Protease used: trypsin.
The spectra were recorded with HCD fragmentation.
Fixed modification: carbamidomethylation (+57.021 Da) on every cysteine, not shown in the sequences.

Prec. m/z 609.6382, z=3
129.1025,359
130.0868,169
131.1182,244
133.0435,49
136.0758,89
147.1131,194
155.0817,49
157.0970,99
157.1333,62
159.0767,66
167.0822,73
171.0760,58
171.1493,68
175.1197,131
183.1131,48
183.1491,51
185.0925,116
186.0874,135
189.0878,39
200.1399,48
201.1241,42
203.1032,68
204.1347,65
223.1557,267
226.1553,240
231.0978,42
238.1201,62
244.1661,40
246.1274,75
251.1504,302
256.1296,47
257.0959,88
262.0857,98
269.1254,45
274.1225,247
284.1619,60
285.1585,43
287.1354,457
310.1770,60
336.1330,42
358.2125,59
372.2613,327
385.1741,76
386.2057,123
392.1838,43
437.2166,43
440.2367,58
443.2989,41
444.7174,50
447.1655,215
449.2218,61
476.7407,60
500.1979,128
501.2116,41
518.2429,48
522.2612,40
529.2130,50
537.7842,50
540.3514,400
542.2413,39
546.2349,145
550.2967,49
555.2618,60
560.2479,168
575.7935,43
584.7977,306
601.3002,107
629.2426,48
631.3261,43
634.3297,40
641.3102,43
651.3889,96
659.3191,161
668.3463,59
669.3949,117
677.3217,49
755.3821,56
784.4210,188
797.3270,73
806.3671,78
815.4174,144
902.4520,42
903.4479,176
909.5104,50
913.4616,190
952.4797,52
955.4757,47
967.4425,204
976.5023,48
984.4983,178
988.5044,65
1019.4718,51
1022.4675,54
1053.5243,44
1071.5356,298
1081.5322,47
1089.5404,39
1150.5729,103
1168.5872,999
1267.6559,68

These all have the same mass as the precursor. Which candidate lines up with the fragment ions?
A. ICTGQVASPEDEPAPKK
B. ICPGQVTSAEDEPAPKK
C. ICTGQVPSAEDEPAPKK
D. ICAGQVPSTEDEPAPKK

Option C. Matched fragment ions of the b and y series: 14 for A, 10 for B, 16 for C and 8 for D.

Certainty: firm, 99%
Fragment assignments: y(1) at 147.1131 | y(3) at 372.2613 | y(4) at 443.2989 | y(5) at 540.3514 | y(6) at 669.3949 | y(7) at 784.4210 | y(8) at 913.4616 | y(9) at 984.4983 | y(10) at 1071.5356 | y(11) at 1168.5872 | y(11)²⁺ at 584.7977 | y(12) at 1267.6559 | y(12)²⁺ at 634.3297 | b(2) at 274.1225 | b(5) at 560.2479 | b(6) at 659.3191 | y(1)-H2O at 129.1025 | y(1)-NH3 at 130.0868 | y(6)-H2O at 651.3889 | y(10)-H2O at 1053.5243 | y(11)-H2O at 1150.5729 | y(11)-H2O²⁺ at 575.7935 | b(5)-H2O at 542.2413 | b(6)-H2O at 641.3102 | a(2) at 246.1274 | a(6) at 631.3261 | int(PS-CO) at 157.0970 | int(TG) at 159.0767 | int(PS-H2O) at 167.0822 | int(PS) at 185.0925 | int(GQ) at 186.0874 | int(PK) at 226.1553 | int(PSA-H2O) at 238.1201 | int(PSA) at 256.1296 | int(CT) at 262.0857 | int(TGQ-H2O) at 269.1254 | int(VPS) at 284.1619 | int(GQV) at 285.1585 | int(TGQ) at 287.1354 | int(PSAE) at 385.1741 | int(TGQV) at 386.2057 | int(CTGQ) at 447.1655 | int(PSAED) at 500.1979 | int(PSAEDE) at 629.2426 | immonium C(cam) at 133.0435